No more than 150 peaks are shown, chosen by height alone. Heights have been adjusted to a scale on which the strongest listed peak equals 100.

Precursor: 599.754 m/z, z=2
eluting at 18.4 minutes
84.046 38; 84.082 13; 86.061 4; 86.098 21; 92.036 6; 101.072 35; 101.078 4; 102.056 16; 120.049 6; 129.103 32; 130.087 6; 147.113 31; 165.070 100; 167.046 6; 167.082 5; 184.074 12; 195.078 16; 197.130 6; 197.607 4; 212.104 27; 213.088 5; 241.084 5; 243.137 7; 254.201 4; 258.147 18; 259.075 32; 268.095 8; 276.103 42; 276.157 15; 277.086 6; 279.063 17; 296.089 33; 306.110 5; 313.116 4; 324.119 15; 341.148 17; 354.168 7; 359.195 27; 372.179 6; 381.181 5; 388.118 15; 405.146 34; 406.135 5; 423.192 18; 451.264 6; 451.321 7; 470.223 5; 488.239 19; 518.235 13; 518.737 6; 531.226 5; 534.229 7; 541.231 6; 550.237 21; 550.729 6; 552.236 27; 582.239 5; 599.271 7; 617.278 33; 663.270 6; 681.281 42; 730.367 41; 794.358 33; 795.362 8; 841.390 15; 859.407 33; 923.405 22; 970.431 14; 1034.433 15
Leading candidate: M(+15.99)QEIEEM(+15.99)EK
Confidence in the match: 0.99
Modifications: oxidation on M1 and oxidation on M7 | Molecular formula: C47H79N11O21S2 | Calculated mass: 1197.4893 Da | Intensity explained: 66% | Bond coverage: 7 of 8 | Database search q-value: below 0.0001 | Observed mass: 1197.493 Da
Interpreted peaks: Imm-E-H2O at 84.046, Imm-K-NH3 at 84.082, Imm-L/I at 86.098, Imm-Q at 101.072, Imm-E at 102.056, a1 at 120.049, y1-H2O at 129.103, y1-NH3 at 130.087, y1 at 147.113, b2-CH4SO at 212.104, y2-H2O at 258.147, b2-NH3 at 259.075, b2 at 276.103, y2 at 276.157, y5(2+) at 341.148, internal-EIE-H2O at 354.168, y3-CH4SO at 359.195, internal-EIE at 372.179, b3-NH3 at 388.118, b3 at 405.146, y3 at 423.192, y4-CH4SO at 488.239, b4 at 518.235, y4-H2O at 534.229, y4 at 552.236, y5-CH4SO at 617.278, y5-H2O at 663.270, y5 at 681.281, y6-CH4SO at 730.367, y6 at 794.358, y6 13C at 795.362, y7-CH4SO at 859.407, y7 at 923.405, y8-NH3 at 1034.433

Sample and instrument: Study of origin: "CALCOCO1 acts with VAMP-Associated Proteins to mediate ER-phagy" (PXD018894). The sample under study is from Homo sapiens. The sample: strain: Flp-In T-REx HEK293; material: cell lysate; genotype: stable expression of EGFP-CALCOCO1; treatment: bait: EGFP-CALCOCO1; extract: GFP immunoprecipitate. Cleavage enzyme: trypsin. Instrument = Q Exactive; fragmentation = HCD.